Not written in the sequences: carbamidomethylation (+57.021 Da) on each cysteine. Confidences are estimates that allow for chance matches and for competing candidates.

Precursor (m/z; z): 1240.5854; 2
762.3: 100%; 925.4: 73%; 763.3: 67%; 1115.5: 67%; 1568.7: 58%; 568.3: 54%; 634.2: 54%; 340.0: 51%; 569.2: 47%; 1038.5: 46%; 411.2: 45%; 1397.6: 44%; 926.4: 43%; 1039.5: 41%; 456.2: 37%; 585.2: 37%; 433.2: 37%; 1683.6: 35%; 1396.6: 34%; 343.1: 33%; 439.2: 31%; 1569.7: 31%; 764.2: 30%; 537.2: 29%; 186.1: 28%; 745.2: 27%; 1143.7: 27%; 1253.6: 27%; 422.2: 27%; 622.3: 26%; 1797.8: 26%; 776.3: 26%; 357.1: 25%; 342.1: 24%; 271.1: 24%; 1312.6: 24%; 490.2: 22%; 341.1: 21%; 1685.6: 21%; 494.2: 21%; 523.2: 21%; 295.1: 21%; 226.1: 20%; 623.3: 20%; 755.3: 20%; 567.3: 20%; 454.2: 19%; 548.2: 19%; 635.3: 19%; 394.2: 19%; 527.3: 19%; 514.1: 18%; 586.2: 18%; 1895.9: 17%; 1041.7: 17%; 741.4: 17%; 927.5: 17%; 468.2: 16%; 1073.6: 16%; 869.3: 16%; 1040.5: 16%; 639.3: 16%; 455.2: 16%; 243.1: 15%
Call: GNANVEVLDGDGSTILYQSNNSGR
P(correct): 0.99
Alternatives: -
Modifications: none
Chemical formula: C101H162N32O41
Share of listed intensity explained: 46%
Cleavages seen: 12 of 23
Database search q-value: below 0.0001
Fragment ions:
- 226.1: b3-NH3
- 243.1: b3
- 340.0: b4-NH3
- 357.1: b4
- 433.2: y4
- 439.2: b5-NH3
- 456.2: b5
- 567.3: b6-H2O
- 568.3: b6-NH3
- 585.2: b6
- 586.2: b6 13C
- 634.2: y6
- 635.3: y6 13C
- 745.2: y7-NH3
- 762.3: y7
- 925.4: y8
- 926.4: y8 13C
- 1038.5: y9
- 1312.6: b14-NH3
- 1396.6: y13
- 1568.7: y15
- 1569.7: y15 13C
- 1683.6: y16
- 1895.9: y18

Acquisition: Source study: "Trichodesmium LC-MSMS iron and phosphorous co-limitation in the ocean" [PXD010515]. Organism: Trichodesmium erythraeum IMS101. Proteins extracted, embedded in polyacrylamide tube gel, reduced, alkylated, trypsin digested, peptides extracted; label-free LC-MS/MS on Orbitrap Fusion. Sample details: strain: IMS101. The protein sample was treated with trypsin for digestion. MS used: Orbitrap Fusion. Expect fragment mass errors of up to 0.5 m/z.